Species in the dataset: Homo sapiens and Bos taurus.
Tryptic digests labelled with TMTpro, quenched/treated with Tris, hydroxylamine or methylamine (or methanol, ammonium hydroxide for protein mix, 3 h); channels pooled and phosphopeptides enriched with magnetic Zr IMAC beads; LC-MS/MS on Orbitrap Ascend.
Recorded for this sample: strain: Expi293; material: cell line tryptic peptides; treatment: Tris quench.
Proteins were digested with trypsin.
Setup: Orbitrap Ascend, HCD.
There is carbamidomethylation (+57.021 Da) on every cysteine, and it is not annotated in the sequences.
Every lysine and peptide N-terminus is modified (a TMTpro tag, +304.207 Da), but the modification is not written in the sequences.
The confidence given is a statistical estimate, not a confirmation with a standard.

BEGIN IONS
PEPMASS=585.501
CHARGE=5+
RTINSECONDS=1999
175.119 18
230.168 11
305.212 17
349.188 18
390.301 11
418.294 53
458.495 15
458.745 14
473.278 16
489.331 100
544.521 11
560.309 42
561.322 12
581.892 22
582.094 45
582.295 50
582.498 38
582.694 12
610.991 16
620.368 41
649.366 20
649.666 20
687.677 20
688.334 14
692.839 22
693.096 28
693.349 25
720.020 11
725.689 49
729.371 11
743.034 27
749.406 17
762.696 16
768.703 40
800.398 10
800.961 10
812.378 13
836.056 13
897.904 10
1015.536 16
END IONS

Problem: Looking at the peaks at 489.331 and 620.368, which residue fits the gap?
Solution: Spacing 131.037 -> methionine (M), residue mass 131.040.

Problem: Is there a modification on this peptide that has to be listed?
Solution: No, none.

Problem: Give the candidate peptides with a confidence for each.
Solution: IAMENDDGRTEEEKHSAVQR
Confidence: confident, 99%

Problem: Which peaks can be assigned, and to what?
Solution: 489.33 [b2], 418.29 [b1], 582.30 [parent-NH3⁵⁺ iso1], 725.69 [y16³⁺], 582.09 [parent-NH3⁵⁺], 560.31 [y5], 620.37 [b3], 768.70 [y17³⁺], 582.50 [parent-NH3⁵⁺ iso2], 743.03 [b14³⁺], 581.89 [parent-H2O⁵⁺], 687.68 [y15³⁺], 175.12 [y1], 349.19 [y6²⁺], 749.41 [b4], 305.21 [cleaved tag], 610.99 [y13³⁺], 473.28 [y4], 836.06 [y19³⁺], 812.38 [y18³⁺], 582.69 [parent-NH3⁵⁺ iso3], 390.30 [a1], 897.90 [b13²⁺]

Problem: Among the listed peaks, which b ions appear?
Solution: b1, b2, b3, b4, b13 and b14.

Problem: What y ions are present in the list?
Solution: y1, y4, y5, y6, y13, y15, y16, y17, y18 and y19.